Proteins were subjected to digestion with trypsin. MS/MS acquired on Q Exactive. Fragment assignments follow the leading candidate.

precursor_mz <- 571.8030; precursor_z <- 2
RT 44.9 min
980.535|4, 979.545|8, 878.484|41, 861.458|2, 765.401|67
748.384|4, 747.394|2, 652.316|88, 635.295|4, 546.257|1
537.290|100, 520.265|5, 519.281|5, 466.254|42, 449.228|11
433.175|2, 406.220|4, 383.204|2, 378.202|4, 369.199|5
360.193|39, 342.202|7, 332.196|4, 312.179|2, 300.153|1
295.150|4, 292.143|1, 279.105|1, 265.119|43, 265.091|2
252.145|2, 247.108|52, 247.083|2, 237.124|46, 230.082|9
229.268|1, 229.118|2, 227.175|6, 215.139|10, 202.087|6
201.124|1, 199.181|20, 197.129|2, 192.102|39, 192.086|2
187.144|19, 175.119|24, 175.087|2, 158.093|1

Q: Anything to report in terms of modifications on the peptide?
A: No.

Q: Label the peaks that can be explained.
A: y5 (537.290), y6 (652.316), y7 (765.401), b2-H2O (247.108), a2 (237.124), b2 (265.119), y4 (466.254), y8 (878.484), b3-H2O (360.193), y1 (175.119), int. II-CO (199.181), int. TI-CO (187.144), y4-NH3 (449.228), int. TI (215.139), int. IID (342.202), int. II (227.175), y5-NH3 (520.265), y3 (369.199), b3 (378.202), y6-NH3 (635.295), y2-NH3 (295.150), y7-H2O (747.394), int. TI-H2O (197.129), y2 (312.179), y7++ (383.204), y8-NH3 (861.458), int. ID (229.118), int. PGH (292.143), int. ID-CO (201.124), y1-NH3 (158.093), int. IDA (300.153)

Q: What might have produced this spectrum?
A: YTIIDAPGHR
Match probability: 99%

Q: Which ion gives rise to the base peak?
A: What appears at m/z 537.290 is y5, namely the last 5 residues (APGHR), charge 1+.

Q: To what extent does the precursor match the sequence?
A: Error +3.0 ppm vs. calculated m/z 571.8013.

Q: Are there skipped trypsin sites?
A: None were missed.

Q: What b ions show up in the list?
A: b2 and b3.